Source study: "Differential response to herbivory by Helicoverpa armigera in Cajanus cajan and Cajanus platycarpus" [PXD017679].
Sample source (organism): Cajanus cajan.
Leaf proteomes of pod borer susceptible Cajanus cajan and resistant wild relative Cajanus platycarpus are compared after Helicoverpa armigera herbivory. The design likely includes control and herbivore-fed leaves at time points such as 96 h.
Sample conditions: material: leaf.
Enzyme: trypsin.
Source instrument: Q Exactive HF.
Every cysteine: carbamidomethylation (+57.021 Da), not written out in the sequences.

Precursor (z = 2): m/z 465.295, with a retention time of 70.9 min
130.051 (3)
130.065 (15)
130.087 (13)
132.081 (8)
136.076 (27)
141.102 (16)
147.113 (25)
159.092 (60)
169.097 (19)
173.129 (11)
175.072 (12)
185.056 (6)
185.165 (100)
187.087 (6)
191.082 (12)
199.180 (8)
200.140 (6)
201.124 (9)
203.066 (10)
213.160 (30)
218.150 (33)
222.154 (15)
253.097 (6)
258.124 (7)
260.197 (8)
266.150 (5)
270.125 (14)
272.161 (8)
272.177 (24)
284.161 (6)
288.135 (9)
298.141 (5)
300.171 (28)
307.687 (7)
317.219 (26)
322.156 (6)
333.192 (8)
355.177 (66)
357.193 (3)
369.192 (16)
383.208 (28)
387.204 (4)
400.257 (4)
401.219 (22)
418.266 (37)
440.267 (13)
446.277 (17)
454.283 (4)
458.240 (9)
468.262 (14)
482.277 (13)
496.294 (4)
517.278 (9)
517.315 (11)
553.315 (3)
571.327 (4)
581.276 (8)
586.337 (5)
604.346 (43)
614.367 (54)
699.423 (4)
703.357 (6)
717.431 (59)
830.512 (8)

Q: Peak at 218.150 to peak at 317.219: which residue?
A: The gap equals 99.069 and corresponds to valine (V), which has a residue mass of 99.068.

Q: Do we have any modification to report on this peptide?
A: No modification to report.

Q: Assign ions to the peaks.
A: y1 +K (147.113), y2 +A (218.150), y3 +V (317.219), y4 +T (418.266), y5 +W (604.346), y6 +I (717.431), y7 +I (830.512), b2 +VI (213.160), y1-NH3 (130.087), y2-H2O (200.140), y2-NH3 (201.124), y4-H2O (400.257), y5-H2O (586.337), y6-H2O (699.423), a2 (185.165), internal WT-H2O (270.125), internal TVA (272.161), internal IW-CO (272.177), internal WT (288.135), internal IW (300.171), internal WTV-H2O (369.192), internal IWT-H2O (383.208), internal WTV (387.204), internal IWT (401.219), internal WTVA (458.240), immonium W (159.092)

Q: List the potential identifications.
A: VIIWTVAK
Confidence: firm

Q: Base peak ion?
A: The ion a2 accounts for m/z 185.165: the first 2 residues (VI), charge 1+, minus CO.

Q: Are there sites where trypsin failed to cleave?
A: No site was missed.

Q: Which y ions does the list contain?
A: y1, y2, y3, y4, y5, y6 and y7.

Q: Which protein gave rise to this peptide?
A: Protein SEC13 isogeny (KK1_025907, A0A151SBH2), residues 237 to 244; number of other genes with the same peptide: 1.